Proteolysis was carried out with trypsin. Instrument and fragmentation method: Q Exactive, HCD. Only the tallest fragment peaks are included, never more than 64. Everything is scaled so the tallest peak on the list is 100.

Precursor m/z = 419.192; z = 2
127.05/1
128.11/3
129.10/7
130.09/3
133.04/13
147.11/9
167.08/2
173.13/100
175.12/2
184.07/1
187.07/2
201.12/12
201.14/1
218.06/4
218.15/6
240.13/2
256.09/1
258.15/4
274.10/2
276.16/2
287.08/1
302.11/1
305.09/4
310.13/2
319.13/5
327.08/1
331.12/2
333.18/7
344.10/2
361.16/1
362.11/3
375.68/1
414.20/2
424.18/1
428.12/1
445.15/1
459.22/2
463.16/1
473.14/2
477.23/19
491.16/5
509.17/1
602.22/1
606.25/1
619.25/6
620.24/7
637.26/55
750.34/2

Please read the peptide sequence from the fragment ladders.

The precursor's neutral mass is 836.369 Da, given m/z 419.192 and charge 2+.

y series | from C-terminus | start H2O + H+ (19.018):
y1 147.11: +128.09 = K
y2 276.16: +129.05 = E
y3 333.18: +57.02 = G
y5 477.23: +144.05 = a gap that could be G + S
y6 637.26: +160.03 = C(+57.02)
y7 750.34: +113.08 = L/I
MH+ minus the last y ion: 87.04 = S

The b ions, taken from the N-terminus, build up from a proton (1.007):
b2 201.12: +200.11 = a gap that could be L/I + S, or T + V
b3 361.16: +160.04 = C(+57.02)

Sequence with mass gaps: SLC[+57.0215](144.05 Da)GEK. L stands for leucine or isoleucine, which have the same mass.

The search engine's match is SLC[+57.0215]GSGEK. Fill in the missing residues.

Gap 144.05 -> GS (144.053)
The whole peptide comes to 836.370 Da, against 836.369 measured.

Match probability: 99%
What each peak is:
y(1) +K: 147.11
y(2) +E: 276.16
y(3) +G: 333.18
y(5) +GS: 477.23
y(6) +C[+57.0215]: 637.26
y(6)^2+: 319.13
y(7) +L: 750.34
y(7)^2+: 375.68
b(2) +SL: 201.12
b(3) +C[+57.0215]: 361.16
y(1)-18: 129.10
y(1)-17: 130.09
y(2)-18: 258.15
y(5)-18: 459.22
y(6)-18: 619.25
y(6)-17: 620.24
y(6)-18^2+: 310.13
a(2): 173.13
int(GE): 187.07
int(C[+57.0215]G): 218.06
int(SGE-18): 256.09
int(SGE): 274.10
int(C[+57.0215]GS-18): 287.08
int(C[+57.0215]GS): 305.09
int(GSGE): 331.12
int(C[+57.0215]GSG): 362.11
imm. C(cam): 133.04